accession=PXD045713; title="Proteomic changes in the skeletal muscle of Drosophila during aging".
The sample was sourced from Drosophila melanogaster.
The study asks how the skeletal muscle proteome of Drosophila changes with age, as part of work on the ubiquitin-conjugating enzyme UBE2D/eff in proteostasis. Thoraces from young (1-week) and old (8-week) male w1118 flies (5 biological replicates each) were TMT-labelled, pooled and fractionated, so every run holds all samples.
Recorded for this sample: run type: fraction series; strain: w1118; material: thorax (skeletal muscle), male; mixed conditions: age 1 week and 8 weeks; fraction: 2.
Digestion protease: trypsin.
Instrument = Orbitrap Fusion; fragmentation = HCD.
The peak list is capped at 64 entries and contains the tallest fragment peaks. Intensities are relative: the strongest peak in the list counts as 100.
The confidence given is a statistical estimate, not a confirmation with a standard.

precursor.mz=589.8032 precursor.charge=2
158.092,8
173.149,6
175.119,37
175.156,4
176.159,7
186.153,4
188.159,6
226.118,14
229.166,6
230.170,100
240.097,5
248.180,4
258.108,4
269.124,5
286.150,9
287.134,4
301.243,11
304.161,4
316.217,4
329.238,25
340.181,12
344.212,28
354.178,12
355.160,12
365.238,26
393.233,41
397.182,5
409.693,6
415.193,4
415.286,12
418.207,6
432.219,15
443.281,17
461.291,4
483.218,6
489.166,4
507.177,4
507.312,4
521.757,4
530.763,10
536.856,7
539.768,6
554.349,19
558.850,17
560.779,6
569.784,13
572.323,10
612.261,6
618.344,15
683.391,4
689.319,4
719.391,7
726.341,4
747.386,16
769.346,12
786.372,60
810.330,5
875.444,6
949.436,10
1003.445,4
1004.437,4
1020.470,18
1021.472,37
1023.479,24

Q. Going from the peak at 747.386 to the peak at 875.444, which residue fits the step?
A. Between the peaks lies a gap of 128.058, matching glutamine (Q), for which the residue mass is 128.059.

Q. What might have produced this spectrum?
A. (+229.16)-YPQEQER (prob. 0.99)

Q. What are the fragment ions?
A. 175.12 y1; 304.16 y2; 432.22 y3; 689.32 y5; 786.37 y6; 393.23 b1; 618.34 b3; 747.39 b4; 875.44 b5; 158.09 y1-NH3; 286.15 y2-H2O; 287.13 y2-NH3; 415.19 y3-NH3; 769.35 y6-NH3; 365.24 a1; 719.39 a4; 355.16 int. PQE; 483.22 int. PQEQ; 612.26 int. PQEQE; 230.17 cleaved tag

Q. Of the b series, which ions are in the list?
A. b1, b3, b4 and b5.

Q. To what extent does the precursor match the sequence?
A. The m/z should be 589.8038 in theory, so the error is -1.0 ppm.

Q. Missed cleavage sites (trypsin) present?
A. Missed sites: 0.